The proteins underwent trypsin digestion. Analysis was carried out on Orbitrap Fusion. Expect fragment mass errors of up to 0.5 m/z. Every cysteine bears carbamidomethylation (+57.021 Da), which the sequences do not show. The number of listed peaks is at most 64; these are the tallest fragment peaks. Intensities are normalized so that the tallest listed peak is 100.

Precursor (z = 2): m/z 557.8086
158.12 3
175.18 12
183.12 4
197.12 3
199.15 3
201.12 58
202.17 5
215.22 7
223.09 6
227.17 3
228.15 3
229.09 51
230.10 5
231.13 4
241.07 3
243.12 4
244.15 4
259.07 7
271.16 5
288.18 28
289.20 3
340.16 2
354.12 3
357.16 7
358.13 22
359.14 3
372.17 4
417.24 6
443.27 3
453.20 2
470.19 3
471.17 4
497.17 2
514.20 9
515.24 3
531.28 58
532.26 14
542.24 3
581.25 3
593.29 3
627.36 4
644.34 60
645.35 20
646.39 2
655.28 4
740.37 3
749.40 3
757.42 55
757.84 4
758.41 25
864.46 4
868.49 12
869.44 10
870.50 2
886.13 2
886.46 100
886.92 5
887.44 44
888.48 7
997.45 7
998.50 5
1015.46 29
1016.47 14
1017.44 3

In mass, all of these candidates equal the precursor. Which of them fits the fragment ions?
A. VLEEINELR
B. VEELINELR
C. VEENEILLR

VEELINELR, option B. Match counts for b and y ions: 7 for A, 12 for B and 9 for C.

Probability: 99%
Ions assigned: 158.12: y1-NH3; 175.18: y1; 201.12: a2; 229.09: b2; 271.16: y2-NH3; 288.18: y2; 340.16: b3-H2O; 358.13: b3; 359.14: b3 isotope; 417.24: y3; 443.27: a4; 453.20: b4-H2O; 471.17: b4; 514.20: y4-NH3; 515.24: y4-NH3 isotope; 531.28: y4; 532.26: y4 isotope; 627.36: y5-NH3; 644.34: y5; 645.35: y5 isotope; 740.37: y6-NH3; 757.42: y6; 868.49: y7-H2O; 886.46: y7; 997.45: y8-H2O; 1015.46: y8; 1016.47: y8 isotope